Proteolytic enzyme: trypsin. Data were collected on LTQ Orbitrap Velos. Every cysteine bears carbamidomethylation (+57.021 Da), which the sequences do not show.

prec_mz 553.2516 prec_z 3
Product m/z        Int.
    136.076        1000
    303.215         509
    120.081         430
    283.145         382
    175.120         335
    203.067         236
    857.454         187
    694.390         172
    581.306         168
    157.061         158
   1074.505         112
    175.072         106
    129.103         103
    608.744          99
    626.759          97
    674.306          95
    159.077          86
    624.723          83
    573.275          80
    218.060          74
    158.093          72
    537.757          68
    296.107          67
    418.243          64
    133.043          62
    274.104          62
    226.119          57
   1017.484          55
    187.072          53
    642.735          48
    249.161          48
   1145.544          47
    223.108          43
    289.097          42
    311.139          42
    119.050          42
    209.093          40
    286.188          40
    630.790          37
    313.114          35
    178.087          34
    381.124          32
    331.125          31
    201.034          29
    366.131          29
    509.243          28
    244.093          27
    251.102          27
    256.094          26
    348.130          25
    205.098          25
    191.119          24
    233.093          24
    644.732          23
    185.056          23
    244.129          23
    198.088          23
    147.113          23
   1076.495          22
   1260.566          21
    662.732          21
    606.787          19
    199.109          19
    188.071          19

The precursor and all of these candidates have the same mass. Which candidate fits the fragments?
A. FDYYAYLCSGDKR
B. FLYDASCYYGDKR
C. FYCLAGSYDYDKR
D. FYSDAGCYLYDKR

The answer is D, FYSDAGCYLYDKR.

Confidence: very high
Labelled peaks: {"Y immonium": 136.076, "y2": 303.215, "F immonium": 120.081, "a2": 283.145, "y1": 175.120, "SD internal": 203.067, "y6": 857.454, "y5": 694.390, "y4": 581.306, "y8": 1074.505, "SD-CO internal": 175.072, "y11++": 674.306, "DA-CO internal": 159.077, "y9++": 573.275, "GC internal": 218.060, "y1-NH3": 158.093, "y8++": 537.757, "y3": 418.243, "C(cam) immonium": 133.043, "SDA internal": 274.104, "y7": 1017.484, "DA internal": 187.072, "y9": 1145.544, "YS-CO internal": 223.108, "AGC internal": 289.097, "b2": 311.139, "y2-NH3": 286.188, "y10++": 630.790, "GCY internal": 381.124, "SDAG internal": 331.125, "YSD internal": 366.131, "y7++": 509.243, "DAG internal": 244.093, "YS internal": 251.102, "SDA-H2O internal": 256.094, "YS-H2O internal": 233.093, "SD-H2O internal": 185.056, "DK internal": 244.129, "y10": 1260.566}